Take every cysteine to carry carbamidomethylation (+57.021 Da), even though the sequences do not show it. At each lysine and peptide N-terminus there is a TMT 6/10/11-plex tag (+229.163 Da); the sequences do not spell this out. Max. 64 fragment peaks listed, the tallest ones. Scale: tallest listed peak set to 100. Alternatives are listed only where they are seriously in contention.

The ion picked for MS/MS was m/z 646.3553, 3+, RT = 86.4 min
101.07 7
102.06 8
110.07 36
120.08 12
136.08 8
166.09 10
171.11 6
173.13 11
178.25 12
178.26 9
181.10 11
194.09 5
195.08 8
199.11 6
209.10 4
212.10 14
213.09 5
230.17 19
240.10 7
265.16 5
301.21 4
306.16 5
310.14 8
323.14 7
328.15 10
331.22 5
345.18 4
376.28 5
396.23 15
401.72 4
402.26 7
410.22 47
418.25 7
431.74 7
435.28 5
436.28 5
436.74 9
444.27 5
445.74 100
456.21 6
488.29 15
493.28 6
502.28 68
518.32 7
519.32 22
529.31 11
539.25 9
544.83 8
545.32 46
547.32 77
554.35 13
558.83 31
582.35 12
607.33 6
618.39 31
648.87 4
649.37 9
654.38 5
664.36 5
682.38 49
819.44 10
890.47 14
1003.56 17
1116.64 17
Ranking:
- VTDHHAIIPTEQTVF (prob. 98%)
Modified residues: only the fixed ones
Calculated mass: 1936.0257 Da
Precursor error: +9.5 ppm
Intensity explained: 60%
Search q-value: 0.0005
Protein match: DNA topoisomerase 3 (topB, B8FZ29)
Residues: 362-376
Taxon: Desulfitobacterium hafniense
Measured neutral mass: 1936.044 Da
Residues the ladder does not order: V1-D3, P9-T13
Annotated peaks:
166.09,y1
265.16,y2
545.32,b3
682.38,b4
819.44,b5
410.22,b5(2+)
890.47,b6
445.74,b6(2+)
1003.56,b7
502.28,b7(2+)
1116.64,b8
558.83,b8(2+)
436.74,b6-H2O(2+)
493.28,b7-H2O(2+)
648.87,b10-H2O(2+)
654.38,a4
171.11,internal PT-CO
181.10,internal PT-H2O
199.11,internal PT
209.10,internal HA
310.14,internal PTE-H2O
328.15,internal PTE
435.28,internal HAII
456.21,internal PTEQ
101.07,imm. Q
102.06,imm. E
110.07,imm. H
120.08,imm. F
230.17,cleaved tag

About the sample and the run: The sample was taken from Desulfitobacterium hafniense DCB-2. Sample conditions: strain: DCB-2; material: cells; extract: OFF-Gel peptide fraction; fraction: 04. The protease used was trypsin. Tandem mass spectra were obtained on Orbitrap Fusion Lumos by means of HCD fragmentation.